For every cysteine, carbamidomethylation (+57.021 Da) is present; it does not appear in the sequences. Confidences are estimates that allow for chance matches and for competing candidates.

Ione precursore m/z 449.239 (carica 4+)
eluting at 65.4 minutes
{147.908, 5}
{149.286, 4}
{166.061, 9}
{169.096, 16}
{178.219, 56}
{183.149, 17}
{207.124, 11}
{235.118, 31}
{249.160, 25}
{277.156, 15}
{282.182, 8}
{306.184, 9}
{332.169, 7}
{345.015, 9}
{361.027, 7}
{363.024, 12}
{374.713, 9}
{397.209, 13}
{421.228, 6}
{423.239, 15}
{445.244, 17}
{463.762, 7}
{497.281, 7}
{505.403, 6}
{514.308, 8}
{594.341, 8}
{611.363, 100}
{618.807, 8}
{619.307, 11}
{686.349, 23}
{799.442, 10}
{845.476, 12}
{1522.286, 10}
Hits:
1. YLPALDEFPHPPK(+114.04)R [secure, 99%]
Mods: a diglycine remnant of ubiquitin on K13 | Formula: C84H124N22O22 | Calculated mass: 1792.9261 Da | Explained intensity: 63% | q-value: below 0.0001 | Precursor neutral mass: 1792.927 Da | Order taken from the database: Y1-L2, P3-A4, D6-F8, P12-R14
Peak assignments:
- y4, 611.36
- internal PH, 235.12
- a2, 249.16
- b4, 445.24
- internal PA, 169.10
- b2, 277.16
- y6^2, 423.24
- internal PALD, 397.21
- y6, 845.48
- y9^2 M+1, 619.31
- internal PH-CO, 207.12
- y5^2, 374.71
- y4^2, 306.18
- y9^2, 618.81
- y3, 514.31
- internal LPA, 282.18
- y3-NH3, 497.28
- internal PHP, 332.17

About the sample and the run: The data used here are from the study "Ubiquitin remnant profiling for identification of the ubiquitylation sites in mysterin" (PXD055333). This one is from Homo sapiens. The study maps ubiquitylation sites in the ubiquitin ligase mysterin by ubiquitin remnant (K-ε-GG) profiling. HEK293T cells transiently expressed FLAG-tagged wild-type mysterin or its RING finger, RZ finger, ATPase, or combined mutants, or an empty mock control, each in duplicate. Experimental condition: strain: HEK293T; material: cells; genotype: mysterin ATPase mutant (K2426A/K2775A) overexpression; extract: K-ε-GG ubiquitin remnant peptide enrichment. Protease: trypsin. Acquisition details: instrument Orbitrap Fusion Lumos, fragmentation HCD.